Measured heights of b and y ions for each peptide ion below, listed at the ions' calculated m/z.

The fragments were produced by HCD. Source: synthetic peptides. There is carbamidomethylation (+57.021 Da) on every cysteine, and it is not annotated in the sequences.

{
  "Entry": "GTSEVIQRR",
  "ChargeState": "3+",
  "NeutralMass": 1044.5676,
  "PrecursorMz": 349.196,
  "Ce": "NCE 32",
  "peak_list": {"159.076": [15, "b2"], "175.119": [64, "y1"], "230.143": [3, "y3^2"], "286.685": [21, "y4^2"], "331.220": [6, "y2"], "336.219": [52, "y5^2"], "400.741": [32, "y6^2"], "444.257": [100, "y7^2"], "459.279": [11, "y3"], "572.363": [5, "y4"]}
}

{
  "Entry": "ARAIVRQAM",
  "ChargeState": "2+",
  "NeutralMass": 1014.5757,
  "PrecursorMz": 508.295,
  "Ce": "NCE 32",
  "peak_list": {"150.058": [100, "y1"], "221.095": [43, "y2"], "228.146": [4, "b2"], "299.183": [1, "b3"], "334.222": [9, "b6^2"], "349.154": [1, "y3"], "398.251": [5, "b7^2"], "412.267": [3, "b4"], "433.770": [4, "b8^2"], "472.777": [1, "y8^2"], "505.255": [3, "y4"], "511.335": [6, "b5"], "604.324": [7, "y5"], "667.436": [2, "b6"], "717.408": [4, "y6"], "788.445": [21, "y7"]}
}

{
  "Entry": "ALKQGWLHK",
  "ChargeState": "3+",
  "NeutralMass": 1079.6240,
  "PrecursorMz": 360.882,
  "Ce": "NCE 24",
  "peak_list": {"142.589": [2, "y2^2"], "147.113": [21, "y1"], "185.128": [12, "b2"], "199.132": [2, "y3^2"], "284.172": [21, "y2"], "292.171": [2, "y4^2"], "320.682": [5, "y5^2"], "342.695": [2, "b6^2"], "384.711": [7, "y6^2"], "397.256": [22, "y3"], "448.759": [100, "y7^2"], "467.767": [3, "b8^2"], "498.303": [3, "b5"], "505.301": [76, "y8^2"], "583.335": [4, "y4"], "640.357": [15, "y5"], "684.383": [2, "b6"], "768.415": [27, "y6"], "896.510": [2, "y7"]}
}

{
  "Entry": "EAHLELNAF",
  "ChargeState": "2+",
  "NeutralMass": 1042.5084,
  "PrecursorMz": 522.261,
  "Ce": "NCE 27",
  "peak_list": {"166.086": [100, "y1"], "237.123": [31, "y2"], "338.146": [3, "b3"], "404.203": [6, "b7^2"], "439.722": [3, "b8^2"], "451.230": [9, "b4"], "580.273": [14, "b5"], "693.357": [21, "b6"], "807.400": [36, "b7"], "843.436": [3, "y7"], "878.437": [34, "b8"]}
}

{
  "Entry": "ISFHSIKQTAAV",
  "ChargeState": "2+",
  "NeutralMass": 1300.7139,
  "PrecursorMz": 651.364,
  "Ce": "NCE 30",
  "peak_list": {"118.086": [35, "y1"], "189.123": [100, "y2"], "201.123": [40, "b2"], "471.264": [31, "b8^2"], "477.772": [90, "y9^2"], "485.251": [59, "b4"], "521.788": [39, "b9^2"], "551.306": [43, "y10^2"], "557.306": [83, "b10^2"], "572.283": [78, "b5"], "592.825": [88, "b11^2"], "594.822": [37, "y11^2"], "617.362": [53, "y6"], "685.367": [72, "b6"], "730.446": [23, "y7"], "813.462": [30, "b7"], "817.478": [86, "y8"], "941.520": [39, "b8"], "954.537": [45, "y9"], "1042.568": [16, "b9"], "1113.605": [19, "b10"], "1184.642": [16, "b11"]}
}

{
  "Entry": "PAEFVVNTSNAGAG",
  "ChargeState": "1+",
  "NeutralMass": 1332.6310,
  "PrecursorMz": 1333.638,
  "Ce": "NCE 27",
  "peak_list": {"169.097": [3, "b2"], "298.140": [28, "b3"], "445.208": [58, "b4"], "476.210": [5, "y6"], "544.277": [100, "b5"], "577.258": [5, "y7"], "643.345": [82, "b6"], "691.301": [22, "y8"], "757.388": [40, "b7"], "790.369": [28, "y9"], "858.436": [37, "b8"], "889.437": [6, "y10"], "945.468": [17, "b9"], "1059.510": [20, "b10"], "1130.548": [79, "b11"], "1187.569": [17, "b12"], "1258.606": [28, "b13"]}
}

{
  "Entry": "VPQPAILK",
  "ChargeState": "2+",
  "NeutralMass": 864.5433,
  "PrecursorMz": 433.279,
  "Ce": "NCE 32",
  "peak_list": {"147.113": [17, "y1"], "197.128": [7, "b2"], "260.197": [21, "y2"], "271.189": [1, "y5^2"], "325.187": [4, "b3"], "373.281": [7, "y3"], "383.745": [61, "y7^2"], "444.318": [4, "y4"], "493.277": [2, "b5"], "541.371": [100, "y5"], "606.361": [3, "b6"], "669.429": [5, "y6"], "719.445": [1, "b7"], "766.482": [11, "y7"]}
}

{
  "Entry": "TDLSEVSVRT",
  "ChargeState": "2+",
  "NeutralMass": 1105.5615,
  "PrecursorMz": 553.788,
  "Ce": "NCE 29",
  "peak_list": {"120.066": [7, "y1"], "217.082": [68, "b2"], "276.167": [5, "y2"], "330.166": [23, "b3"], "345.693": [1, "y6^2"], "375.235": [6, "y3"], "389.209": [2, "y7^2"], "417.198": [9, "b4"], "445.751": [6, "y8^2"], "462.267": [47, "y4"], "494.259": [4, "b9^2"], "503.264": [1, "y9^2"], "546.241": [5, "b5"], "561.336": [50, "y5"], "645.309": [2, "b6"], "690.378": [44, "y6"], "732.341": [1, "b7"], "777.410": [100, "y7"], "890.494": [42, "y8"], "987.511": [2, "b9"], "1005.521": [6, "y9"]}
}